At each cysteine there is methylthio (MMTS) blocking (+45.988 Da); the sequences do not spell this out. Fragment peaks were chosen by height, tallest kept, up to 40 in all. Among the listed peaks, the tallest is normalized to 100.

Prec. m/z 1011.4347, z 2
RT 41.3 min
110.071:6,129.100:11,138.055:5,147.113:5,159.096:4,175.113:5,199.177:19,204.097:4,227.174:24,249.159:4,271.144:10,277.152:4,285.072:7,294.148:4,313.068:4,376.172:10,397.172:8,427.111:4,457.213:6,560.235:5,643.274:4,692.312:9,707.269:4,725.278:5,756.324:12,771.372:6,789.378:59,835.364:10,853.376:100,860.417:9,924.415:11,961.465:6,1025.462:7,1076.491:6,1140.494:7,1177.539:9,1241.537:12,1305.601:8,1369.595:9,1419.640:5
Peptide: LLCYNGATDTAPPSDYM(ox)K
Reliability: 99%
Elemental formula: C86H132N20O30S3; Theoretical neutral mass: 2020.8580 Da; Intensity explained: 78%; Backbone bonds with an ion: 12 of 17; From protein: Transferrin-like domain-containing protein (EOD39_7237, A0A662YXR3); Protein positions: 601-618; Precursor neutral mass: 2020.855 Da
Ion assignments: {"147.113": "y(1)", "294.148": "y(2)", "457.213": "y(3)", "756.324": "y(6)", "853.376": "y(7)", "924.415": "y(8)", "1025.462": "y(9)", "1140.494": "y(10)", "1241.537": "y(11)", "1369.595": "y(13)", "227.174": "b(2)", "376.172": "b(3)", "789.378": "y(7)-CH4SO", "835.364": "y(7)-H2O", "860.417": "y(8)-CH4SO", "961.465": "y(9)-CH4SO", "1076.491": "y(10)-CH4SO", "1177.539": "y(11)-CH4SO", "1305.601": "y(13)-CH4SO", "1419.640": "y(14)-CH4SO", "285.072": "int. CY-CO", "313.068": "int. CY", "397.172": "int. PPSD", "427.111": "int. CYN", "560.235": "int. PPSDY", "707.269": "int. PPSDYM(ox)"}

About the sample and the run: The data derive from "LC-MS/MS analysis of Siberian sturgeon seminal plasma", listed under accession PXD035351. The biological source of the sample is Acipenser baerii. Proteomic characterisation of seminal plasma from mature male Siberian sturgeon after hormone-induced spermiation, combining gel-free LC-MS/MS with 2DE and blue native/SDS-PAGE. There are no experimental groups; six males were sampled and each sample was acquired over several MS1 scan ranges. The sample: material: seminal plasma; treatment: LH-RH injection. The peptides come from proteins digested with trypsin. Instrument of acquisition: Orbitrap Exploris 480.